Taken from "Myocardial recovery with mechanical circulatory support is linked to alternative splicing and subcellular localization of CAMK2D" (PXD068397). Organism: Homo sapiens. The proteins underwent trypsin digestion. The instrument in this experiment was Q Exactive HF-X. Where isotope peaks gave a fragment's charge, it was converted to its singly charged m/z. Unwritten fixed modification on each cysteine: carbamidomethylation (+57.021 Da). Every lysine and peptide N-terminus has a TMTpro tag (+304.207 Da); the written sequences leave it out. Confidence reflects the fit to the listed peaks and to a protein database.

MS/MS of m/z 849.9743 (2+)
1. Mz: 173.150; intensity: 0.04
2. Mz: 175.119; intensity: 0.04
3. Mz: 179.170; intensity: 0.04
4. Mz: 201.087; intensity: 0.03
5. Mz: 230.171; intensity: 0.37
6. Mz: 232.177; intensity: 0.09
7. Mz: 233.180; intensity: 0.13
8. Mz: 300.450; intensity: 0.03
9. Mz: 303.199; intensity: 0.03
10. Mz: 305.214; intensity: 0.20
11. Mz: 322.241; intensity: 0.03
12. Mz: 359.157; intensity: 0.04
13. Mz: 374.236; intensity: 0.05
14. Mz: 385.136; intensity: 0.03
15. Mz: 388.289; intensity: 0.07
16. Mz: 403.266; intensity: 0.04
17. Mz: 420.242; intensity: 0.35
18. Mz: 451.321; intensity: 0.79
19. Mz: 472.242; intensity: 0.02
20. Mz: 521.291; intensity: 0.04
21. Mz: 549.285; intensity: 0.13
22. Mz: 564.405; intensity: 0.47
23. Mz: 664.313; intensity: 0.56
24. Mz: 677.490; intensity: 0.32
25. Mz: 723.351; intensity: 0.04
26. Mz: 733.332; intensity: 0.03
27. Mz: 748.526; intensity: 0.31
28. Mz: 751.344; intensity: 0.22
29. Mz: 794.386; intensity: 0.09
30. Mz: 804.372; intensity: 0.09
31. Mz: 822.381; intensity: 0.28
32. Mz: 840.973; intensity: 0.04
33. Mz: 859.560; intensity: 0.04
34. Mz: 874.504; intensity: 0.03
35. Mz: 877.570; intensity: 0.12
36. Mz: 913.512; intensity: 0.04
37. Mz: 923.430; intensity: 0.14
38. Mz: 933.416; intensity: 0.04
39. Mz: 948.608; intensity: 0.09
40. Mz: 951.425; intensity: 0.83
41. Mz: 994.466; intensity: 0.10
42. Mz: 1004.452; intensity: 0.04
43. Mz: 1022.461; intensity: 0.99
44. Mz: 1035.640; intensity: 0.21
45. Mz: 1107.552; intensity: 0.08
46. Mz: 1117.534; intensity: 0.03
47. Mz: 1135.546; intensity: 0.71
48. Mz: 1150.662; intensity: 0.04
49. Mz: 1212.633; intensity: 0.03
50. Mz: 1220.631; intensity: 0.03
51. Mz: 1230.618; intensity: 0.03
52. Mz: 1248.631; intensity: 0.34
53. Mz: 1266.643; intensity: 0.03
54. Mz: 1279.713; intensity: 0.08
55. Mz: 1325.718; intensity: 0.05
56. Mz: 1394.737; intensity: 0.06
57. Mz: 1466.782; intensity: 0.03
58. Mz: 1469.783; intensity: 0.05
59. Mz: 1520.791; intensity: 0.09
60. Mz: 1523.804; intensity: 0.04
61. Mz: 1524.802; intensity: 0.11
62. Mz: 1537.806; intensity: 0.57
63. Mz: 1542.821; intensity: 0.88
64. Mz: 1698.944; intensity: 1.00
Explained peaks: 451.32 is y1, 564.41 is y2, 677.49 is y3, 748.53 is y4, 877.57 is y5, 948.61 is y6, 1035.64 is y7, 1150.66 is y8, 1279.71 is y9, 420.24 is b1, 549.29 is b2, 664.31 is b3, 751.34 is b4, 822.38 is b5, 951.43 is b6, 1022.46 is b7, 1135.55 is b8, 1248.63 is b9, 859.56 is y5-H2O, 733.33 is b4-H2O, 804.37 is b5-H2O, 933.42 is b6-H2O, 1004.45 is b7-H2O, 1117.53 is b8-H2O, 1230.62 is b9-H2O, 521.29 is a2, 723.35 is a4, 794.39 is a5, 923.43 is a6, 994.47 is a7, 1107.55 is a8, 1220.63 is a9, 840.97 is parent-H2O 2+, 1698.94 is parent, 201.09 is internal AE, 359.16 is internal SAEA, 305.21 is tag ion
Hits:
1. DEDSAEALLK [very high, 99%]
PTMs: only the fixed ones
Explained intensity: 75%
Species: Homo sapiens
Measured neutral mass: 1697.934 Da
Residues the ladder does not order: none